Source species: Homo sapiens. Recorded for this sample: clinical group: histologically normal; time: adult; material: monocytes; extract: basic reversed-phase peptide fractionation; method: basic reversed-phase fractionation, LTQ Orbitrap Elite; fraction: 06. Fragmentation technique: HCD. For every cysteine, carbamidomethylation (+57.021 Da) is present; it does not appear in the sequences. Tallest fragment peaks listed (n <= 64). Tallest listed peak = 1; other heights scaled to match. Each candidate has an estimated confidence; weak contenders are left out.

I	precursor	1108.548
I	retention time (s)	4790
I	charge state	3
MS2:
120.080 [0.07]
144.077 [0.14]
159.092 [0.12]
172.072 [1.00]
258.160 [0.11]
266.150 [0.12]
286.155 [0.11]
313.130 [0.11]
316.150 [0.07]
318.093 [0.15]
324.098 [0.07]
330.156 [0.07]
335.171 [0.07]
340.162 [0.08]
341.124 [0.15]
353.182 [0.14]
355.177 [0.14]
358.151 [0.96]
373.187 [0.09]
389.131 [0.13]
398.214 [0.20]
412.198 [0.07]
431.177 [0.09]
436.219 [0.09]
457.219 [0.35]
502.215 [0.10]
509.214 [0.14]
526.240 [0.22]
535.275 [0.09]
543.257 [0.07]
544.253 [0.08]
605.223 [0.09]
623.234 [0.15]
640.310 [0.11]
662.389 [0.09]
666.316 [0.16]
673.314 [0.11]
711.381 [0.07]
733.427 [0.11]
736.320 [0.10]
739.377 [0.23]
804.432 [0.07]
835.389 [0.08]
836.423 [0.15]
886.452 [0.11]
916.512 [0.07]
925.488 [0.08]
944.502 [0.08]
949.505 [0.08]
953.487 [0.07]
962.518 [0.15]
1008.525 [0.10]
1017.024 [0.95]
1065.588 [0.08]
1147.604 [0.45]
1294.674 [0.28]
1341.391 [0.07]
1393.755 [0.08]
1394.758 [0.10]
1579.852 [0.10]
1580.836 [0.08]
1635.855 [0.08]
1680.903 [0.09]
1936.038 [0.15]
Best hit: [Carbamyl]-QWVSFADSDIVPPASTWVFPTLGIMHHNK - fairly confident
Mods: carbamylation on the N-terminus; Elemental formula: C154H223N39O42S; Calculated mass: 3322.6234 Da; Share of listed intensity explained: 70%; Protein: Elongation factor 1-gamma (EEF1G, P26641); Protein positions: 97-125; Taxon: Homo sapiens; Neutral mass: 3322.622 Da; Stretches of unproven order: F5-V11, P12-W17, P20-T21, G23-I24, H27-K29
Matched peaks:
172.07: b1
358.15: b2
1017.02: y18++
1147.60: y10
457.22: b3
1294.67: y11
526.24: b4-H2O
398.21: y3
666.32: y5
318.09: DSD internal
836.42: y7
341.12: b2-NH3
355.18: WVS-H2O internal
144.08: a1
353.18: PPAS internal
389.13: ADSD internal
266.15: PPA internal
159.09: imm W
640.31: PPASTW internal
258.16: WV-CO internal
673.31: b5-H2O
286.16: WV internal
1394.76: y12 M+1
431.18: DSDI internal
535.28: y4
373.19: WVS internal
544.25: b4
1393.76: y12
949.51: y8
543.26: PASTW internal
120.08: imm F
316.15: SDI internal
330.16: a2